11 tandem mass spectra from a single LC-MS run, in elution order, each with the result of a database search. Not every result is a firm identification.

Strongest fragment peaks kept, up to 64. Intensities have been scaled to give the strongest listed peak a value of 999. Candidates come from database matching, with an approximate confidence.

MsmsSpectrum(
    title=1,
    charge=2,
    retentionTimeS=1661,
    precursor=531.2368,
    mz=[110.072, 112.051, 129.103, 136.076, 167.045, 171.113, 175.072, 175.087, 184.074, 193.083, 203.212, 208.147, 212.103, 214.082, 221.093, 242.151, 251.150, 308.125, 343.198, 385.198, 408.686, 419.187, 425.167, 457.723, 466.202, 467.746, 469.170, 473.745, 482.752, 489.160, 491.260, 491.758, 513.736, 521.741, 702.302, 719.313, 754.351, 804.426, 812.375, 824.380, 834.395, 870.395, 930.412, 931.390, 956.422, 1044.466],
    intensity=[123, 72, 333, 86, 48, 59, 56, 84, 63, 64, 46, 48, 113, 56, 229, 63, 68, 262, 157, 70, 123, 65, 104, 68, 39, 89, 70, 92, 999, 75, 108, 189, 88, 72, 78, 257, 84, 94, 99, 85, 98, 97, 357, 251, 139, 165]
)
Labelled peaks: none made
Top candidate: unassigned
Neutral mass: 1060.459 Da

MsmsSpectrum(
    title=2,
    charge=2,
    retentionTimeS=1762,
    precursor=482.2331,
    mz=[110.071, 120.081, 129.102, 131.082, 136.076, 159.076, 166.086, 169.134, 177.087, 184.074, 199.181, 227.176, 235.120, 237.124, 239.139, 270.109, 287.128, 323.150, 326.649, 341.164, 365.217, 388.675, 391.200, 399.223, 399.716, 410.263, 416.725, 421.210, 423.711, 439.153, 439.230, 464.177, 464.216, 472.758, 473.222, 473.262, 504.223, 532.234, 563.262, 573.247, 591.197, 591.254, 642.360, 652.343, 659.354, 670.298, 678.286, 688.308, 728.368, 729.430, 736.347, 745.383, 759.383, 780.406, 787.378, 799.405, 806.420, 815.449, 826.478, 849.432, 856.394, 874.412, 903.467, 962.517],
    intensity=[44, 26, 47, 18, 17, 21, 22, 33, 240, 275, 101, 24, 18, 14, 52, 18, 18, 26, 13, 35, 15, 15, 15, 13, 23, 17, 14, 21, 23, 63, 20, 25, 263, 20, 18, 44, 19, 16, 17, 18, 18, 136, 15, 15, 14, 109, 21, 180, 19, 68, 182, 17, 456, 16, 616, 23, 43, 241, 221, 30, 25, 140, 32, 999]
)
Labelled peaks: 159.076 -> y2-18, 177.087 -> y2, 287.128 -> b5-18^2+, 473.222 -> prec-18^2+, 504.223 -> b4, 563.262 -> a5, 573.247 -> b5-18, 591.254 -> b5, 670.298 -> b6-18, 688.308 -> b6, 745.383 -> y7, 759.383 -> a7, 787.378 -> b7, 856.394 -> b8-18, 874.412 -> b8
Top candidate: SMRESPVSA 98%
Modified residues: none | Calculated mass: 962.4491 Da | Explained intensity: 38% | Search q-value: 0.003 | Source protein: Nuclear receptor corepressor 1 (NCOR1, O75376) | Protein positions: 1259-1267 | Neutral mass: 962.452 Da | Stretches of unproven order: S1-M2, R3-E4

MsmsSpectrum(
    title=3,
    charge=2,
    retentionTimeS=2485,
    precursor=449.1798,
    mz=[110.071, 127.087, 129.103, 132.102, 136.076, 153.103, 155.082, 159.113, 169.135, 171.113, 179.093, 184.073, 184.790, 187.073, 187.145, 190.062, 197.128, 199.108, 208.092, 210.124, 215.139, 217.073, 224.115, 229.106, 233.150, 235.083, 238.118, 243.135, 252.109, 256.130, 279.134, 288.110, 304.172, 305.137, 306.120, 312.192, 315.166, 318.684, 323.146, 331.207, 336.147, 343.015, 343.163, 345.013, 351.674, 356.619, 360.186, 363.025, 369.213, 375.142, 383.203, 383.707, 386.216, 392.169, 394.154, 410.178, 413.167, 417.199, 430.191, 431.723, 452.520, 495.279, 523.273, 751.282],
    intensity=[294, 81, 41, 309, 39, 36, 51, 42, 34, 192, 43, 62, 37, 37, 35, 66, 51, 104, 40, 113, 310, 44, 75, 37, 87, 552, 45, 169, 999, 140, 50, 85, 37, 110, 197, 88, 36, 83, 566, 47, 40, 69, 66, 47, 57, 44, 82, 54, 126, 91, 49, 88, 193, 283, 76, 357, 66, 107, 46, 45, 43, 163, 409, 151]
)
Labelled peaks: none made
Top candidate: no reliable match
Neutral mass: 896.345 Da

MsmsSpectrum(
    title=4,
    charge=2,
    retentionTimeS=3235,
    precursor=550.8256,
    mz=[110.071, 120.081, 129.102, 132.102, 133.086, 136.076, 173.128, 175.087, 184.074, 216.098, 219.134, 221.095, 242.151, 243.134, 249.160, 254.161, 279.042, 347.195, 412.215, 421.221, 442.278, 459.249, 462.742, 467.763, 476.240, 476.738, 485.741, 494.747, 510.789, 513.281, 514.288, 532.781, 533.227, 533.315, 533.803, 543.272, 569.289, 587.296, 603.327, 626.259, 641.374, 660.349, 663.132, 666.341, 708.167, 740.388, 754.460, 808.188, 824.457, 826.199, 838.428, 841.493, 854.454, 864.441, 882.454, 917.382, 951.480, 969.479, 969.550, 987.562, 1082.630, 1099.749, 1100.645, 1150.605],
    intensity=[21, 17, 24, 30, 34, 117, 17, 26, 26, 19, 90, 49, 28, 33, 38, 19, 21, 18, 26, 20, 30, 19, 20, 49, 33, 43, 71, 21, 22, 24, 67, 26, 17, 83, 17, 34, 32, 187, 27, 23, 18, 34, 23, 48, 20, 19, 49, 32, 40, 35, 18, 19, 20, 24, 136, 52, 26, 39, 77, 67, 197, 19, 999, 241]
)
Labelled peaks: 132.102 -> y1, 242.151 -> b2, 243.134 -> y2-17, 347.195 -> y3, 513.281 -> b4, 641.374 -> b5, 754.460 -> b6, 841.493 -> b7, 969.550 -> b8, 1100.645 -> prec
Top candidate: QLRDKLSQL 85%
Modified residues: none | Calculated mass: 1099.6350 Da | Explained intensity: 34% | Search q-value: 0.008 | Source protein: Kinesin-like protein KIFC3 (KIFC3, Q9BVG8) | Protein positions: 179-187 | Neutral mass: 1099.637 Da | Stretches of unproven order: Q1-L2, R3-D4

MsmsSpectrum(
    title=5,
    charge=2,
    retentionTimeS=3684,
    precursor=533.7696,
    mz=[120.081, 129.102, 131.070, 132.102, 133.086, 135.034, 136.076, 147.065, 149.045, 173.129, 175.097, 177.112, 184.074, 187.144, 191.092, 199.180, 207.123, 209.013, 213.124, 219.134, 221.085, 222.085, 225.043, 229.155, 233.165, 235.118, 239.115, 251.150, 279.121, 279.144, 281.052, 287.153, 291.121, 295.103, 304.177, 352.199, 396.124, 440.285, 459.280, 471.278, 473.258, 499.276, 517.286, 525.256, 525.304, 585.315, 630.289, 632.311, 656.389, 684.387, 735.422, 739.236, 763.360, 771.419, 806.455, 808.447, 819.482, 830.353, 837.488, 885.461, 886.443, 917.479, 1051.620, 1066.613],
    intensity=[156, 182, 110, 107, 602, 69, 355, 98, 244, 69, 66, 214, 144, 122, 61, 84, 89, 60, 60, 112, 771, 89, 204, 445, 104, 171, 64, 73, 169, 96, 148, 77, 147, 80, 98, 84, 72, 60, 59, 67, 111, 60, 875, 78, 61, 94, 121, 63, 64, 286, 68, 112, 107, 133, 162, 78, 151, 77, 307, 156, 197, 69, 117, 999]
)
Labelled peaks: 120.081 -> imm. F, 136.076 -> imm. Y, 287.153 -> b2-17, 304.177 -> b2, 525.256 -> prec-17^2+, 585.315 -> b5, 656.389 -> a6, 684.387 -> b6, 763.360 -> y7, 771.419 -> b7, 885.461 -> b8
Top candidate: FRPPSVSNY 85%
Modified residues: none | Calculated mass: 1065.5243 Da | Explained intensity: 15% | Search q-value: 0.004 | Source protein: Sestrin-1 (SESN1, Q9Y6P5) | Protein positions: 233-241 | Neutral mass: 1065.525 Da | Stretches of unproven order: F1-R2, P3-S5

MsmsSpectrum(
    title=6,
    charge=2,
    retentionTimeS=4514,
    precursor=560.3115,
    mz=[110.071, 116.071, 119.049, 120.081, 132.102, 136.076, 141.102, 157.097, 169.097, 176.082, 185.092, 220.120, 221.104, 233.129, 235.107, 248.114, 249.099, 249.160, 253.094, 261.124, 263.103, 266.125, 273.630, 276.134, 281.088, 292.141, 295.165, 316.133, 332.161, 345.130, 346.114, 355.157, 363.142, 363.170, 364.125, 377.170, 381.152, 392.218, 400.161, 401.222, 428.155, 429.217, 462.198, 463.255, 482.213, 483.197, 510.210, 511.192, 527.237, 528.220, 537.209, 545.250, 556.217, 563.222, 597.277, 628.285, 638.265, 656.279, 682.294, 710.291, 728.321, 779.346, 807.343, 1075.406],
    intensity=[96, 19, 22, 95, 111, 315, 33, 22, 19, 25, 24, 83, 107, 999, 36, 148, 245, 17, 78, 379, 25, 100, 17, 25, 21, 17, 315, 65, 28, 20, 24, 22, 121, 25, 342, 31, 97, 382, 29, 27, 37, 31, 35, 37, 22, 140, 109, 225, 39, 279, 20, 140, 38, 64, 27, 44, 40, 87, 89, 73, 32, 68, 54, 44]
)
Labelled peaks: none made
Top candidate: unidentified
Neutral mass: 1118.608 Da
Several fragments fit a peptide of similar m/z: QHDFQAPYL (2+), giving 132.102 -> y1, 266.125 -> b2, 295.165 -> y2, 381.152 -> b3, 392.218 -> y3, 463.255 -> y4, 528.220 -> b4, 656.279 -> b5

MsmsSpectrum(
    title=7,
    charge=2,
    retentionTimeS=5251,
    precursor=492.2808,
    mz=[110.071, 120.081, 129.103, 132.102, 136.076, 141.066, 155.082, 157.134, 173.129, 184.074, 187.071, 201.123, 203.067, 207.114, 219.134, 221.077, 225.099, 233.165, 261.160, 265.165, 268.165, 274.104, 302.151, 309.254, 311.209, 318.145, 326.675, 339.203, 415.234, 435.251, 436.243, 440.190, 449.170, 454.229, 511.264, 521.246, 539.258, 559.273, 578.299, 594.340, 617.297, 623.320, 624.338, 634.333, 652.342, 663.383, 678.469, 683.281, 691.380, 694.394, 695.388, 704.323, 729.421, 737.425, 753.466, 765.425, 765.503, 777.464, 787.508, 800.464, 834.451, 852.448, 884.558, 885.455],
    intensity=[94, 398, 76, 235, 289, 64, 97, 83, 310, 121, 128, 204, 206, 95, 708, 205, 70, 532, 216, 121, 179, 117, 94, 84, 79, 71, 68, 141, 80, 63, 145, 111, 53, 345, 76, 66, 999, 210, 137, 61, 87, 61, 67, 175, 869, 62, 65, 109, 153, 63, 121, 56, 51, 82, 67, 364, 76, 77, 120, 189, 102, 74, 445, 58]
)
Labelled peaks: 110.071 -> imm. H, 132.102 -> y1, 201.123 -> y2-18, 219.134 -> y2, 225.099 -> b2, 326.675 -> b6^2+, 440.190 -> b4, 511.264 -> a5, 521.246 -> b5-18, 539.258 -> b5, 634.333 -> b6-18, 652.342 -> b6, 765.425 -> b7, 834.451 -> b8-18
Top candidate: HSTNVLLSL 98%
Modified residues: none | Calculated mass: 982.5447 Da | Explained intensity: 38% | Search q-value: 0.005 | Source protein: Transcription regulator protein BACH1 (BACH1, O14867) | Protein positions: 16-24 | Neutral mass: 982.547 Da | Stretches of unproven order: H1-S2, T3-N4

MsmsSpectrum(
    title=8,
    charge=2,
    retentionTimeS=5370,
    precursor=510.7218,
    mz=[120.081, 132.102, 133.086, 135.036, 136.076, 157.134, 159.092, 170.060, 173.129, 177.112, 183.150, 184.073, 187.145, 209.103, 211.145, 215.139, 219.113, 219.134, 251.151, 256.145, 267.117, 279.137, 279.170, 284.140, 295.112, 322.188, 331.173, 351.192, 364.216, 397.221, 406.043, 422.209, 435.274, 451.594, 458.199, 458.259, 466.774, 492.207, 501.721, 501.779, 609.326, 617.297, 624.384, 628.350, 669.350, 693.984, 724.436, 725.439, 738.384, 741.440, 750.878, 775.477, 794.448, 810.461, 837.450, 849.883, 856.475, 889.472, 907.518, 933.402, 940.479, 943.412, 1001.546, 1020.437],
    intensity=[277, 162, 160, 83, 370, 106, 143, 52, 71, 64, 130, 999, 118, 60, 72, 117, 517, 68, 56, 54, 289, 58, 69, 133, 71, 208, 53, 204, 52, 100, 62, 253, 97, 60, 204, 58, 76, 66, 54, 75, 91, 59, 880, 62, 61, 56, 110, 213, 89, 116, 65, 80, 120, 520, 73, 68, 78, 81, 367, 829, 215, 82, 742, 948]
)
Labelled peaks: none made
Top candidate: no reliable match
Neutral mass: 1019.429 Da

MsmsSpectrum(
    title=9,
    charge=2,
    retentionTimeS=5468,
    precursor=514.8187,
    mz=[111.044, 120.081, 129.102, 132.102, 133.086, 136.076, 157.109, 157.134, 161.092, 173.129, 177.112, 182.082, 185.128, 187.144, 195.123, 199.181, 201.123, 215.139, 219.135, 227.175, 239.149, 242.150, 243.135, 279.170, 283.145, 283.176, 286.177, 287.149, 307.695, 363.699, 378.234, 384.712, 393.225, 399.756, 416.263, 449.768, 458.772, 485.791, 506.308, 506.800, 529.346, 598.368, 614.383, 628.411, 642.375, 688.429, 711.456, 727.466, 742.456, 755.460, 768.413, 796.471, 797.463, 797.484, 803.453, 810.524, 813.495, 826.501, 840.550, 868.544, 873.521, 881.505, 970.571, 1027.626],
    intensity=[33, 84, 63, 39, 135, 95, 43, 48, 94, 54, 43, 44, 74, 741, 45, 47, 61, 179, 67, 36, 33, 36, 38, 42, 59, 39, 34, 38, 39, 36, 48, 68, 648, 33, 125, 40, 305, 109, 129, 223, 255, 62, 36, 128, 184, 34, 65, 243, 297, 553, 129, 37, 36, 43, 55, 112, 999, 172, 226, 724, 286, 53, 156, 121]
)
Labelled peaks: 161.092 -> y2, 378.234 -> b6^2+, 506.308 -> prec-17^2+, 614.383 -> a5, 642.375 -> b5, 727.466 -> a6, 755.460 -> b6, 840.550 -> a7, 868.544 -> b7
Top candidate: MLRQLLLAA 65%
Neutral mass: 1027.623 Da

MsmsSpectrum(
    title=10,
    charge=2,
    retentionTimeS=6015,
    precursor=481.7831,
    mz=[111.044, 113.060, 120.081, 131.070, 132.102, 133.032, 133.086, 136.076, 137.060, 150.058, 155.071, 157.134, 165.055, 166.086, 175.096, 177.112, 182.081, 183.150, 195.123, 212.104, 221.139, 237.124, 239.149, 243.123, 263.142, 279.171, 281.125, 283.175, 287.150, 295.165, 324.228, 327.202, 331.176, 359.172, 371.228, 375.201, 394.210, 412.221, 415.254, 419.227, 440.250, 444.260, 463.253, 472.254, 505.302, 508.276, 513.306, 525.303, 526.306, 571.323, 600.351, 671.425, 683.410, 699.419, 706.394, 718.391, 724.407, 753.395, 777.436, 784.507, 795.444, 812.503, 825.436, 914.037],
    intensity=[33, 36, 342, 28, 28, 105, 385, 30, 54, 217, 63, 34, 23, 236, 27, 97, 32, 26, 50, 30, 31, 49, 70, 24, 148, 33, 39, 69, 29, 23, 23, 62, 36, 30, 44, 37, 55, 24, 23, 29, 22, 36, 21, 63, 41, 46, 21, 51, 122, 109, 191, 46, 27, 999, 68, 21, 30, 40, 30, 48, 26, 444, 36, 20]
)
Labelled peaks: none made
Top candidate: none found
Neutral mass: 961.552 Da

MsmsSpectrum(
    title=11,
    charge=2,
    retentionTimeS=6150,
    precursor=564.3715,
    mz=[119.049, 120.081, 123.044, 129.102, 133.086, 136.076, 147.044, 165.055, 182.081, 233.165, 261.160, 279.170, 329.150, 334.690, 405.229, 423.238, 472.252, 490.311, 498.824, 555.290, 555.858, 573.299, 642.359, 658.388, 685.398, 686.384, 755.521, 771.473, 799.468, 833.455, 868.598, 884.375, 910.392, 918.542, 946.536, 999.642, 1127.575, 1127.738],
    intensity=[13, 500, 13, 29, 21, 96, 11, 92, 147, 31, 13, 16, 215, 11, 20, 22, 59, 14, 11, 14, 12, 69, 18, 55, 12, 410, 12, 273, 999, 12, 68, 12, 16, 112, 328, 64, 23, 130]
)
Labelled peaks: 490.311 -> b8-17^2+, 498.824 -> b8^2+, 555.858 -> prec-17^2+, 755.521 -> y6, 868.598 -> y7, 999.642 -> y8, 1127.738 -> prec
Top candidate: KMILRLLQI 75%
Neutral mass: 1126.728 Da

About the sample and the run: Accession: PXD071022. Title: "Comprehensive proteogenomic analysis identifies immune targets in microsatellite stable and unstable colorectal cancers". The sample analysed here came from Homo sapiens. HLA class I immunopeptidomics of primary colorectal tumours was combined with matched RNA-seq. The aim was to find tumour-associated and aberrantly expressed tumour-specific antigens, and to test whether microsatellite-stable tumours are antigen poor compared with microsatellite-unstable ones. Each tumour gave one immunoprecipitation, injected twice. Sample preparation did not include digestion with a protease. Note that the instrument was Orbitrap Ascend.